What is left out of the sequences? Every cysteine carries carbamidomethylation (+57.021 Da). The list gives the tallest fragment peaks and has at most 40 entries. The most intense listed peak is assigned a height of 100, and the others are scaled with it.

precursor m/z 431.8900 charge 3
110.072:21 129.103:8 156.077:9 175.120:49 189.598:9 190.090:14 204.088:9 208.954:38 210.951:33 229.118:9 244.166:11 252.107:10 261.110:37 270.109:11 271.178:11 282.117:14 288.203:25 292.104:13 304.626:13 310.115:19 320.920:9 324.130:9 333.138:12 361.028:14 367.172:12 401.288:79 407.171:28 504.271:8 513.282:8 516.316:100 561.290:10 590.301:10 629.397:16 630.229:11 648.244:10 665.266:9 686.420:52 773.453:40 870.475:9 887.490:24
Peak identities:
  175.12 y1 +R
  288.20 y2 +L
  401.29 y3 +L
  516.32 y4 +D
  629.40 y5 +I
  686.42 y6 +G
  773.45 y7 +S
  887.49 y8 +N
  270.11 b3 +PGN(deam)
  407.17 b4 +H
  204.09 b4^2
  261.11 b5^2 +N
  304.63 b6^2 +S
  665.27 b7 +G
  333.14 b7^2
  271.18 y2-NH3
  870.48 y8-NH3
  504.27 y9-NH3^2
  561.29 y10-H2O^2
  252.11 b5-H2O^2
  648.24 b7-NH3
  324.13 b7-H2O^2
  229.12 internal ID
  310.12 internal GN(deam)H
  110.07 Imm-H
ID: PGN(deam)HNSGIDLLR
ID confidence: 99%
Other contenders: none
PTMs: deamidation on N3
Chemical formula: C54H88N18O19
Bond coverage: 9 of 11
Protein: Claudin domain-containing protein 1 (CLDND1, Q9NY35)
Taxon: Homo sapiens
Order taken from the database: P1-N3

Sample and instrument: The sample material stems from Homo sapiens. The data were collected using HCD fragmentation.